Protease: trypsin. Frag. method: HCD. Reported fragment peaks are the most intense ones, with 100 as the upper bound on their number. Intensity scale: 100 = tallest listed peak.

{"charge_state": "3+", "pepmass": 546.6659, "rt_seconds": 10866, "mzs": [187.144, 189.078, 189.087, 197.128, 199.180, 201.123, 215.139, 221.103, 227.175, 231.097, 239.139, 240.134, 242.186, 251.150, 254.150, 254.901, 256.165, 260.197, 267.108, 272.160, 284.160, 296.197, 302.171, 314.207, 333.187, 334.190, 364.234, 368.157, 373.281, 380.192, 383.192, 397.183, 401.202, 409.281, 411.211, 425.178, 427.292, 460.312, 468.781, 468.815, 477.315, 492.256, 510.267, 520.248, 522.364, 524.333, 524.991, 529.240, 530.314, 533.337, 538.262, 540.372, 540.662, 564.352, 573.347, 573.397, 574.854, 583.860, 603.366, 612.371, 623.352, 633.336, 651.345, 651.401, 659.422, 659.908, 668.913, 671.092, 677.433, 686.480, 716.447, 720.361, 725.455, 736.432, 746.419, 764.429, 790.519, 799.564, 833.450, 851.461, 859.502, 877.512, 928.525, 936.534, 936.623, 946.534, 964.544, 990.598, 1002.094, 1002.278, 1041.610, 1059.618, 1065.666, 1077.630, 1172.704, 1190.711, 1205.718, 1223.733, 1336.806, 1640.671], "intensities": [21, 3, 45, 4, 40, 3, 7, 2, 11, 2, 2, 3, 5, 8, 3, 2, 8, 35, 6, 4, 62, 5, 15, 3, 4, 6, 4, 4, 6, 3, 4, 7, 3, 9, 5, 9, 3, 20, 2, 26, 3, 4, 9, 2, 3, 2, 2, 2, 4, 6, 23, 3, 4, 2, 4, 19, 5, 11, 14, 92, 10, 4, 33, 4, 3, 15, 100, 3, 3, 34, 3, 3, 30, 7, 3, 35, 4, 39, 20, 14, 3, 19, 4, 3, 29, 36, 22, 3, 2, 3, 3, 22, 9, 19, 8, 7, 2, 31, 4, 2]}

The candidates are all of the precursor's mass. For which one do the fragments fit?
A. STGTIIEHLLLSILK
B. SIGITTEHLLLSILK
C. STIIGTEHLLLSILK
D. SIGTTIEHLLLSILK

The answer is C. Matched b and y ions stand at 13 for A, 13 for B, 19 for C and 12 for D.

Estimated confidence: 0.99
Fragment ions:
m/z 260.197: y(2)
m/z 373.281: y(3)
m/z 187.144: y(3)++
m/z 460.312: y(4)
m/z 573.397: y(5)
m/z 686.480: y(6)
m/z 799.564: y(7)
m/z 936.623: y(8)
m/z 468.815: y(8)++
m/z 1065.666: y(9)
m/z 533.337: y(9)++
m/z 583.860: y(10)++
m/z 1223.733: y(11)
m/z 612.371: y(11)++
m/z 1336.806: y(12)
m/z 668.913: y(12)++
m/z 725.455: y(13)++
m/z 189.087: b(2)
m/z 302.171: b(3)
m/z 242.186: y(2)-H2O
m/z 524.333: y(9)-H2O++
m/z 574.854: y(10)-H2O++
m/z 1205.718: y(11)-H2O
m/z 603.366: y(11)-H2O++
m/z 659.908: y(12)-H2O++
m/z 716.447: y(13)-H2O++
m/z 284.160: b(3)-H2O
m/z 411.211: b(8)-H2O++
m/z 540.662: precursor-H2O+++
m/z 197.128: internal TI-H2O
m/z 199.180: internal II-CO
m/z 201.123: internal LS
m/z 215.139: internal TI
m/z 227.175: internal II
m/z 231.097: internal TE
m/z 251.150: internal HL
m/z 254.150: internal IGT-H2O
m/z 267.108: internal EH
m/z 272.160: internal IGT
m/z 296.197: internal LLS-H2O
m/z 314.207: internal LLS
m/z 364.234: internal HLL
m/z 368.157: internal TEH
m/z 380.192: internal EHL
m/z 401.202: internal IGTE
m/z 425.178: internal GTEH
m/z 427.292: internal LLLS
m/z 477.315: internal HLLL